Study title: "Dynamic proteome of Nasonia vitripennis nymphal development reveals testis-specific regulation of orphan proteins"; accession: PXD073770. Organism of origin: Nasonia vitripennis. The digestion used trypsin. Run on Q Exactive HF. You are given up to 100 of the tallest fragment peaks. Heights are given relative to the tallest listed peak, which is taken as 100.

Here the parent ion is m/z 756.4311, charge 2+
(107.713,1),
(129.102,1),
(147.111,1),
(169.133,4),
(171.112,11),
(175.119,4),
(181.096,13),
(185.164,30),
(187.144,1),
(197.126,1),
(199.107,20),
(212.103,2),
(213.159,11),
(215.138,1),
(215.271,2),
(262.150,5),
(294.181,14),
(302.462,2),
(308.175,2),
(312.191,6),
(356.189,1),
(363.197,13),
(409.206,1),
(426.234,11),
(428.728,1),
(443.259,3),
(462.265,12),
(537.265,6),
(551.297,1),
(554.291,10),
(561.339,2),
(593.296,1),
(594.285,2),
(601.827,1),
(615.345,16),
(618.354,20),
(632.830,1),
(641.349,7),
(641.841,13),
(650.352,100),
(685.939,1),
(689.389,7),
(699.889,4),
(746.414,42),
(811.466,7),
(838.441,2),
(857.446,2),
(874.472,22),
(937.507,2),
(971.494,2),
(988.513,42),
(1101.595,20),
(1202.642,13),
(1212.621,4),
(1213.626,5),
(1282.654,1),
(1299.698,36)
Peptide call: IVPTLNQGAGVVTSR, 99%
Modified residues: none | Molecular formula: C65H114N20O21 | Calculated monoisotopic mass: 1510.8467 Da | Backbone bonds with an ion: 14 of 14 | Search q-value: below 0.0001 | Protein: Acetyl-CoA hydrolase (A0A7M7QU47) | Species: Nasonia vitripennis | Stretches of unproven order: none
Identified fragments: 169.133 (internal VP-CO); 171.112 (internal PT-CO); 175.119 (y1+); 181.096 (internal PT-H2O); 185.164 (a2+); 187.144 (internal TL-CO); 197.126 (internal VP); 199.107 (internal PT); 213.159 (b2+); 215.138 (internal TL); 262.150 (y2+); 294.181 (internal PTL-H2O); 312.191 (internal PTL); 356.189 (internal LNQ); 363.197 (y3+); 426.234 (internal PTLN); 462.265 (y4+); 551.297 (y11++); 554.291 (internal PTLNQ); 561.339 (y5+); 601.827 (y12++); 618.354 (y6+); 641.349 (y13-H2O++); 641.841 (y13-NH3++); 650.352 (y13++); 689.389 (y7+); 699.889 (y14++); 746.414 (y8+); 857.446 (y9-NH3+); 874.472 (y9+); 971.494 (y10-NH3+); 988.513 (y10+); 1101.595 (y11+); 1202.642 (y12+); 1299.698 (y13+)